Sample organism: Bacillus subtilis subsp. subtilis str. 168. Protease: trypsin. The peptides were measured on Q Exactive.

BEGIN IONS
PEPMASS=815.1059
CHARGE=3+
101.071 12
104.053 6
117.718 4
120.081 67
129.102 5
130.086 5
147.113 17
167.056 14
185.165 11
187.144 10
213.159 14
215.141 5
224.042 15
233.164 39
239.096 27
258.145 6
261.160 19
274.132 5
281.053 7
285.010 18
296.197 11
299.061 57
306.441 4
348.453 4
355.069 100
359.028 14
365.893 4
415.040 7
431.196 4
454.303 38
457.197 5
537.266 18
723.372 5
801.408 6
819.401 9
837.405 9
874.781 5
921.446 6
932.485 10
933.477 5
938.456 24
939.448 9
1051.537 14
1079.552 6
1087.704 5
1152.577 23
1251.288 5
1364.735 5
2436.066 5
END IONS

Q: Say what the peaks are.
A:
y1: 147.113
y5: 537.266
y7: 723.372
y8: 837.405
y9: 938.456
y10: 1051.537
y11: 1152.577
y13: 1364.735
b2: 261.160
b7: 819.401
b8: 932.485
b9: 1079.552
y1-H2O: 129.102
y1-NH3: 130.086
y2-H2O: 258.145
b7-H2O: 801.408
a2: 233.164
internal LV-CO: 185.165
internal LV: 213.159
internal GEIM: 431.196
immonium Q: 101.071
immonium M: 104.053
immonium F: 120.081

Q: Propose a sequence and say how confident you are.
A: LFQGEIMLFLVTLTNSVGGFEK
Estimated confidence: 99%
Alternatives: none in contention